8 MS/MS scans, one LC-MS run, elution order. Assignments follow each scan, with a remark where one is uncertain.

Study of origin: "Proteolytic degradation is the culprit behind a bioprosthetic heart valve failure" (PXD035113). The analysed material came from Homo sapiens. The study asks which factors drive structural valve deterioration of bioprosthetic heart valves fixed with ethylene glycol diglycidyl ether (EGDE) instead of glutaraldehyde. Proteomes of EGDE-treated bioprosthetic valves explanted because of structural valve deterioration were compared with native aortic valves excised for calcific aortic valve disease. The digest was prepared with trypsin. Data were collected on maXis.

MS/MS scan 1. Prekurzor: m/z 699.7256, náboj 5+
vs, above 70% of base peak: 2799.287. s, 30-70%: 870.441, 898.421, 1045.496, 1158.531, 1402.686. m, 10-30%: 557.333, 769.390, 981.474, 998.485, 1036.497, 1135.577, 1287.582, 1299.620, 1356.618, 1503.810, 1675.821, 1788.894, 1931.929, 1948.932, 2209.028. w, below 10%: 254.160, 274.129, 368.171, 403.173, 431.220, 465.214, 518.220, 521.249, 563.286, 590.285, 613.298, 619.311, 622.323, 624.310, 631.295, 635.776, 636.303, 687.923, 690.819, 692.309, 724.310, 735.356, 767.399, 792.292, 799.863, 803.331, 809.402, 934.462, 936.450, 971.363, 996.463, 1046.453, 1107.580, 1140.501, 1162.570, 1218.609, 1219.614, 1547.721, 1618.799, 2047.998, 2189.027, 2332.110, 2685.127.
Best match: RPHETGGYM(+15.99)LEC(+57.02)VC(+57.02)LGN(+0.98)GKGEWTC(+57.02)KPIAEK (confidence 0.80); or anything else (confidence 0.20)
Measured neutral mass: 3493.592 Da
Ion assignments:
b2	254.160
int(PHET)	465.214
y5	557.333
y10-H2O++	622.323
b11-NH3++	635.776
b12++	724.310
b7	735.356
b8	898.421
b10	1158.531
b11	1287.582
y14	1618.799
y15	1675.821
y16	1788.894
y17-NH3	1931.929
y17	1948.932
y18	2047.998
y24-H2O	2799.287

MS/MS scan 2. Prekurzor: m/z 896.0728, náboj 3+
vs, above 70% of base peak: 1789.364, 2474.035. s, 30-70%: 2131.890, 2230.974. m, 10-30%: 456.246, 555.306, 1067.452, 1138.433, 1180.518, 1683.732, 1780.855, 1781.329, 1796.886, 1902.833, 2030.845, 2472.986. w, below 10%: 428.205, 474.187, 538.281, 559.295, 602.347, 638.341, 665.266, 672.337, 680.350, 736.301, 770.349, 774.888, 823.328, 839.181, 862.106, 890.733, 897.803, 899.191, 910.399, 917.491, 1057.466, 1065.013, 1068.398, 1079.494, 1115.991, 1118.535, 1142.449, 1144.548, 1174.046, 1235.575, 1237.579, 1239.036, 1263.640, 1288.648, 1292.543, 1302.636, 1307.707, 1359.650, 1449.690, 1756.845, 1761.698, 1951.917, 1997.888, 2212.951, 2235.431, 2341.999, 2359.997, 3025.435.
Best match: LVNEVTEFAK(+57.02)TC(+57.02)VADESAENC(+57.02)DK (confidence 0.25); or LVNEVTE(+57.02)FAKTC(+57.02)VADESAENC(+57.02)DK (confidence 0.15); or anything else (confidence 0.60)
Localization is not certain.
Measured neutral mass: 2685.197 Da
Ion assignments, taking the likeliest candidate:
b4	456.246
b5-NH3	538.281
b5	555.306
b6-H2O	638.341
y5	665.266
y6	736.301
b13++	774.888
y7	823.328
y19++	1115.991
y10	1138.433
y20++	1180.518
b12	1449.690
y17	2030.845
y18	2131.890
y19-H2O	2212.951
y19	2230.974
y20-H2O	2341.999
y20	2359.997
y21	2474.035

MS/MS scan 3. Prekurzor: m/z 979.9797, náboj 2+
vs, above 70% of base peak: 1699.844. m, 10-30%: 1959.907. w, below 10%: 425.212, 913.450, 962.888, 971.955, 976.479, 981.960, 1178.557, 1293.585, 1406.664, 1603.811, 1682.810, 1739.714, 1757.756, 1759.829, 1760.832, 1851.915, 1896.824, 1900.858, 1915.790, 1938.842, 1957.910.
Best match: (+57.02)-TTPPVLDSDGSFFLYSR (confidence 0.40); or anything else (confidence 0.60)
Measured neutral mass: 1957.945 Da
Ion assignments:
y3	425.212
y8	976.479
y10	1178.557
y11	1293.585
y12	1406.664
y15-NH3	1682.810
y15	1699.844

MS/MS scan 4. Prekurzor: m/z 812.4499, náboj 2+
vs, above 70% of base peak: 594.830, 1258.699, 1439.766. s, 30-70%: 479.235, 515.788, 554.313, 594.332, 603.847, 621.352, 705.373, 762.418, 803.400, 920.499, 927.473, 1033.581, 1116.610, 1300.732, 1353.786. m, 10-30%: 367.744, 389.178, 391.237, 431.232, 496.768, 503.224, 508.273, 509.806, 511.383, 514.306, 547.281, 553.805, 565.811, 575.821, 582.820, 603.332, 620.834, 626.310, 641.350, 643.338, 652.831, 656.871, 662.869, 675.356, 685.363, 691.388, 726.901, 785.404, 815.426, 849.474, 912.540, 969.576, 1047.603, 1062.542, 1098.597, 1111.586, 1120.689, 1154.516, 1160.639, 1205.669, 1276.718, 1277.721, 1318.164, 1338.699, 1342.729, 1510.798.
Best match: not identified
Measured neutral mass: 1622.885 Da

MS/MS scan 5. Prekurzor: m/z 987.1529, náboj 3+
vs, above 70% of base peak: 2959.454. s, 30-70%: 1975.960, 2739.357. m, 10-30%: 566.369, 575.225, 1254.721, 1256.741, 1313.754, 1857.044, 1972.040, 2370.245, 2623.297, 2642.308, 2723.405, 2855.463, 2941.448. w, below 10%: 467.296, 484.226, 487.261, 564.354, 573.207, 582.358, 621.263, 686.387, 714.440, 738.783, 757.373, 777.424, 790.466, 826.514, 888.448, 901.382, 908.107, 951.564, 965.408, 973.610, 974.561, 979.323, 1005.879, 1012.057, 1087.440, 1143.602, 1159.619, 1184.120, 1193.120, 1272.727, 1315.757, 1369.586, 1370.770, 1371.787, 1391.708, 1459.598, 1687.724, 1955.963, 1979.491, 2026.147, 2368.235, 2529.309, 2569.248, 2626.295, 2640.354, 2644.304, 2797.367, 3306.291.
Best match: YGPPC(+57.02)PSC(+57.02)P(+15.99)APEFLGGPSVFLFPPKPK (confidence 0.15); or YGPPC(+57.02)P(+15.99)SC(+57.02)PAPEFLGGPSVFLFPPKPK (confidence 0.15); or YGPPC(+57.02)PSC(+57.02)PAP(+15.99)EFLGGPSVFLFPPKPK (confidence 0.05); or anything else (confidence 0.65)
Localization is not certain.
Measured neutral mass: 2958.437 Da
Ion assignments, taking the likeliest candidate:
y5	566.369
b5	575.225
y7	826.514
y19-H2O++	1012.057
y22-H2O++	1184.120
y22++	1193.120
y11	1256.741
y12	1313.754
y13	1370.770
y17	1857.044
y22-NH3	2368.235
y24	2642.308
y25	2739.357
precursor	2959.454

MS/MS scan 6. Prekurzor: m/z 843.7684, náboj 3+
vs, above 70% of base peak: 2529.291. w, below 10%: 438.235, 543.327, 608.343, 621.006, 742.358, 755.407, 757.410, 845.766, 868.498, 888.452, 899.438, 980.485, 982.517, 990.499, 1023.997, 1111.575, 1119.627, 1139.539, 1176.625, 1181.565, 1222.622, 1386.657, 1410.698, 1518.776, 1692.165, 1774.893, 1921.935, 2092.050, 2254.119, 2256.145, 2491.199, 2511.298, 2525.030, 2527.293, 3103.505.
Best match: (+57.02)-YRTDTGFLQTLGHNLFGIYQK (confidence 0.35); or anything else (confidence 0.65)
Measured neutral mass: 2528.283 Da
Ion assignments:
y3	438.235
y5	608.343
y6	755.407
y7	868.498
y8	982.517
b9	1139.539
y10	1176.625
b12	1410.698
y13	1518.776
b15	1774.893
b16	1921.935
b18	2092.050
precursor	2529.291

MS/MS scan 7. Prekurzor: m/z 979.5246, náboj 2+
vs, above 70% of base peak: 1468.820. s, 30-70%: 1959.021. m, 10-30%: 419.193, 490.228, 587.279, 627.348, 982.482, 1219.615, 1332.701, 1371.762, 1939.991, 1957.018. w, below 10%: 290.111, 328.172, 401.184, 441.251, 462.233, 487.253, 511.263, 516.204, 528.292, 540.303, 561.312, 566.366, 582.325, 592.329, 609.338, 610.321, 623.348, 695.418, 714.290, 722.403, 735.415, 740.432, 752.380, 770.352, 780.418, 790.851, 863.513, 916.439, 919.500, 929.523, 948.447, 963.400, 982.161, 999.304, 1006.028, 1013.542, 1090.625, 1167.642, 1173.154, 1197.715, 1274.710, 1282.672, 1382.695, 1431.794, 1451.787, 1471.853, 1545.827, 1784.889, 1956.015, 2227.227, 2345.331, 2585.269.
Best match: VTW(+31.99)APPPSIDLTNFLVR (confidence 0.40); or anything else (confidence 0.60)
Measured neutral mass: 1957.035 Da
Ion assignments:
b3-H2O	401.184
b3	419.193
a4	462.233
b4	490.228
b5	587.279
y9	1090.625
y11	1274.710
y12	1371.762
y13-NH3	1451.787
y13	1468.820

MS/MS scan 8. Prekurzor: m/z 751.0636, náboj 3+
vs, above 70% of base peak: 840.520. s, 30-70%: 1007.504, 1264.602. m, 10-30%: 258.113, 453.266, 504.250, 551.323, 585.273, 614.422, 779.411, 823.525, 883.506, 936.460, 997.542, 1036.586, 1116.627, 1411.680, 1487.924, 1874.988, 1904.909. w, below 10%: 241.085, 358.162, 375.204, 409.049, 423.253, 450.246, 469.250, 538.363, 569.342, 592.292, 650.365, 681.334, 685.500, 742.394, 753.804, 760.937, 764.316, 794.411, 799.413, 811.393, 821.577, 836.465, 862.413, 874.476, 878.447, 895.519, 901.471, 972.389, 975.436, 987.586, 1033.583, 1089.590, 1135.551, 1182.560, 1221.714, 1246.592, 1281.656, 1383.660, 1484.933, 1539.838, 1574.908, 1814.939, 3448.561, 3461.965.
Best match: C(+57.02)TIQ(-17.03)VTHLAQEFPEIIIQK (confidence 0.40); or anything else (confidence 0.60)
Measured neutral mass: 2250.169 Da
Ion assignments:
int(HLAQ)	450.246
b9++	504.250
b5	585.273
y5	614.422
y7	840.520
y15-H2O++	874.476
y15++	883.506
b8	936.460
y8	987.586
b9	1007.504
y9	1116.627
b10	1135.551
b11-H2O	1246.592
b11	1264.602
b12	1411.680